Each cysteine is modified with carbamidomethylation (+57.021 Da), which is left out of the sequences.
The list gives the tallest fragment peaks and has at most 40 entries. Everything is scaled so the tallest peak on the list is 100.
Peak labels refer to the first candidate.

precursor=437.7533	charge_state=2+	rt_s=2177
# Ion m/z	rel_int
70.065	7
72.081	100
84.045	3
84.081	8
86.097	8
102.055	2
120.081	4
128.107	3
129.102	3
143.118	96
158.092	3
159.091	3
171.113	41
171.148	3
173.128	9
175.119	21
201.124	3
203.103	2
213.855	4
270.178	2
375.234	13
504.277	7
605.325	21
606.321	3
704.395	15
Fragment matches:
  175.119 y1 +R
  375.234 y3 +SL
  504.277 y4 +E
  605.325 y5 +T
  704.395 y6 +V
  171.113 b2 +AV
  270.178 b3 +V
  158.092 y1-NH3
  143.118 a2
  173.128 internal VT-CO
  201.124 internal VT
  72.081 immonium V
  84.045 immonium E-H2O
  86.097 immonium L/I
  102.055 immonium E
Best match: AVVTESLR
Chance of being right: 99%
Modified residues: none; Mass error: +0.1 ppm; Backbone bonds with an ion: 5 of 7; Order taken from the database: A1-V2, S6-L7

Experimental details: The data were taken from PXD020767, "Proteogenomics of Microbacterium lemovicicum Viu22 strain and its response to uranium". Origin (species): Microbacterium sp. LEw-1055. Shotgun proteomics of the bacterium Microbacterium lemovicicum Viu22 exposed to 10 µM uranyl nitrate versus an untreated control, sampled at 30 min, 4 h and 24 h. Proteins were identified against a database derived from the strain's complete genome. The sample: strain: Viu22. Digest: trypsin. Instrument = Q Exactive HF.